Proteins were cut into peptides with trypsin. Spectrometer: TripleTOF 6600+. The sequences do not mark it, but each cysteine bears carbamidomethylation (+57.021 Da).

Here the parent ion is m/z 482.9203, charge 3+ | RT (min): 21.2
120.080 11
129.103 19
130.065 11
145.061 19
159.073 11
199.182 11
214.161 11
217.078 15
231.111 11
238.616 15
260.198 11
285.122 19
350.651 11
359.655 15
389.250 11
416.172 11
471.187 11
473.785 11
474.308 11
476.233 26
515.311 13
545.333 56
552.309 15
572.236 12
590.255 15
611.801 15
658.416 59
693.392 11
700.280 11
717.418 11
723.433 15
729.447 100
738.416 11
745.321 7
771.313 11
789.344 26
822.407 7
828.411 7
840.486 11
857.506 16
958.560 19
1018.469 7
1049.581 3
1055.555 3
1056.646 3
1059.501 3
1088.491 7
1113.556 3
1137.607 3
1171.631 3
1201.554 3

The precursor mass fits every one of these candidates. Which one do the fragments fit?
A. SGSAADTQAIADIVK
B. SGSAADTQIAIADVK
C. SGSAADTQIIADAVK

The answer is A. Matches among the b and y ions: 9 for A, 6 for B and 5 for C.

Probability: 0.99
Ion assignments:
- 129.103: y1-H2O
- 145.061: b2
- 285.122: b4-H2O
- 471.187: b6-H2O
- 545.333: y5
- 572.236: b7-H2O
- 658.416: y6
- 700.280: b8-H2O
- 729.447: y7
- 771.313: b9-H2O
- 789.344: b9
- 840.486: y8-NH3
- 857.506: y8
- 958.560: y9
- 1055.555: y10-H2O
- 1088.491: b12
- 1201.554: b13